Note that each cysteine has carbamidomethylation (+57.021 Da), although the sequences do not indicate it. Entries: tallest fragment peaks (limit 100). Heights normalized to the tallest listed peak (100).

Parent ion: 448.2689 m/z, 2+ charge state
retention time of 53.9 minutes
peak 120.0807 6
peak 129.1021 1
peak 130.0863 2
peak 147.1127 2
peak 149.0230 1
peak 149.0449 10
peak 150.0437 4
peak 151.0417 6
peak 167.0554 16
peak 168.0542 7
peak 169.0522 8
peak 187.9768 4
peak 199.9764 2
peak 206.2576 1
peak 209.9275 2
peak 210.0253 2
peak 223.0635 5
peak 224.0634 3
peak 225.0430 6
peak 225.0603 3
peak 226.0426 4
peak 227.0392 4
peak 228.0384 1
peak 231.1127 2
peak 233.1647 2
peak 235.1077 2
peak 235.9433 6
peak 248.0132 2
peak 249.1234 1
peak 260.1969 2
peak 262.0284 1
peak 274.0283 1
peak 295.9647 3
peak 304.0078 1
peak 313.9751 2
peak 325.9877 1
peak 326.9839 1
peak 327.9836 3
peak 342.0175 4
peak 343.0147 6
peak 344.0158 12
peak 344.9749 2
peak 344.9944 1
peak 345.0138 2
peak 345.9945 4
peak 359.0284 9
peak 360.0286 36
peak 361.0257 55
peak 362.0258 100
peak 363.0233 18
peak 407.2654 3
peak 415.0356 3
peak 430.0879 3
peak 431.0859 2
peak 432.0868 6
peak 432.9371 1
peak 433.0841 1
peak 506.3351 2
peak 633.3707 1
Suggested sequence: EFIVFLK
Estimated confidence: 0.90
Modifications: none; Chemical formula: C46H70N8O10; Precursor error: +2.0 ppm; Explained intensity: 5%; Bond coverage: 4 of 6; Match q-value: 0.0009; Protein match: UPF0538 protein C2orf76 (C2orf76, Q3KRA6); Protein positions: 37-43; Organism: Homo sapiens
Ions assigned:
147.1127: y1
260.1969: y2
407.2654: y3
506.3351: y4
129.1021: y1-H2O
130.0863: y1-NH3
249.1234: a2
120.0807: immonium F

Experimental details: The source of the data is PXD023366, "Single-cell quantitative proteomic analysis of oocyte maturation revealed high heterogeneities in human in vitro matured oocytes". In terms of species, the sample is from Homo sapiens. Conditions of this sample: material: oocyte (single cell); time: metaphase II; treatment: in vitro maturation. The protease used was trypsin. Spectra were acquired by HCD fragmentation; the instrument was Q Exactive HF.